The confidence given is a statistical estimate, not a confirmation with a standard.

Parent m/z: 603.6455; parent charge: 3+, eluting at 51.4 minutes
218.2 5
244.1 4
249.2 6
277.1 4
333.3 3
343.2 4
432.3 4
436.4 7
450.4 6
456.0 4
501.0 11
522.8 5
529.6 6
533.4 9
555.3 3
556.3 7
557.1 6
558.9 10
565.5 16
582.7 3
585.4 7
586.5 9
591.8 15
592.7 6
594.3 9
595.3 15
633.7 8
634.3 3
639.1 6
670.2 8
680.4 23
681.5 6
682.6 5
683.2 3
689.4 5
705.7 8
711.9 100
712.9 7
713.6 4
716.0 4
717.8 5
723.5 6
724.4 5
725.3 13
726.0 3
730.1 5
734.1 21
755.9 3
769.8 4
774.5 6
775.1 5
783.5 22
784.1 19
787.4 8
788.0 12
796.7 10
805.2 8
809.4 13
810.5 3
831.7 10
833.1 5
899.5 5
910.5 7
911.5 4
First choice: SGVVQNKWTEFTVDAK
How sure: secure, 99%
Alternative assignments: -
PTMs: none
Formula: C81H125N21O26
Mass error: +2.3 ppm
Intensity explained: 38%
Bonds covered: 13 of 15
Residues the ladder does not order: S1-G2, A15-K16
Fragment assignments:
218.2 → y2
244.1 → b3
333.3 → y3
343.2 → b4
432.3 → y4
450.4 → b8^2+
456.0 → y8^2+
501.0 → b9^2+
533.4 → y5
565.5 → b10^2+
585.4 → b6
670.2 → y11^2+
680.4 → y6
681.5 → y6 iso1
689.4 → b12^2+
713.6 → b7
734.1 → y12^2+
783.5 → y13^2+
787.4 → b14-H2O^2+
796.7 → b14^2+
809.4 → y7
810.5 → y7 iso1
833.1 → y14^2+
899.5 → b8
910.5 → y8
911.5 → y8 iso1

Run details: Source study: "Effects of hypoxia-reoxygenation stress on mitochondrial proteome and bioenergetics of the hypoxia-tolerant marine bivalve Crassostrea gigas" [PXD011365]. Species sampled: Magallana gigas. Conditions of this sample: material: gill mitochondria. Digest: trypsin. Tandem mass spectra were obtained by CID. Fragment masses are of low resolution, good to about 0.5 m/z.